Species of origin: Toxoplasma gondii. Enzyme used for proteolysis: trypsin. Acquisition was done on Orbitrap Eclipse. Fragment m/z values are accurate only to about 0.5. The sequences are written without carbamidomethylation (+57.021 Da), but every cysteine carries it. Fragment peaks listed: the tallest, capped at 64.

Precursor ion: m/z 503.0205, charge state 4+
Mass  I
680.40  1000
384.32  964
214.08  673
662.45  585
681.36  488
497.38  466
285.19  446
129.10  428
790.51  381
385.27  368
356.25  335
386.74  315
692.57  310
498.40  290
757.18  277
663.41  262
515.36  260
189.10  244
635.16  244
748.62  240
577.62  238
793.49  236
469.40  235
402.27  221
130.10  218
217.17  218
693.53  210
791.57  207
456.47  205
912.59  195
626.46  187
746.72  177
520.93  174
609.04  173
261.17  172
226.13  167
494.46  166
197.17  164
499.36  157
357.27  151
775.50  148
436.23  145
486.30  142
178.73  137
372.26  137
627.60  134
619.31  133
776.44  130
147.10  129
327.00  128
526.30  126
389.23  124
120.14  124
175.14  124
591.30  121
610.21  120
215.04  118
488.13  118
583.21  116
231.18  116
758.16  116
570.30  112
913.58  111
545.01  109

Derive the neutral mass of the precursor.
Subtract 1.00728 from the m/z and multiply the result by 4: 2008.053 Da.

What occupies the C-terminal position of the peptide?
Lysine, K.

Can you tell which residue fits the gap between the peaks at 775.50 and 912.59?
Measured gap 137.09 versus residue mass 137.06: a match to histidine (H).

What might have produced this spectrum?
- RQVLEDDLKHLCIQNK: 0.99

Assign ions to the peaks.
129.10: a1 or y1-H2O | 147.10: y1 | 261.17: y2 | 285.19: b2 | 356.25: a3 | 372.26: y3-NH3 | 384.32: b3 | 389.23: y3 | 497.38: b4 | 520.93: y8 2+ | 577.62: y9 2+ | 626.46: b5 | 635.16: y10 2+ | 662.45: y5 | 663.41: y5 13C | 692.57: y11 2+ | 757.18: y12 2+ | 775.50: y6 | 912.59: y7 | 913.58: y7 13C

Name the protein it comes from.
Uncharacterized protein (TGME49_227000, S8F125), residues 776 to 791.

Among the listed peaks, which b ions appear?
b2, b3, b4 and b5.

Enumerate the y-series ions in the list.
y1, y2, y3, y5, y6, y7, y8, y9, y10, y11 and y12.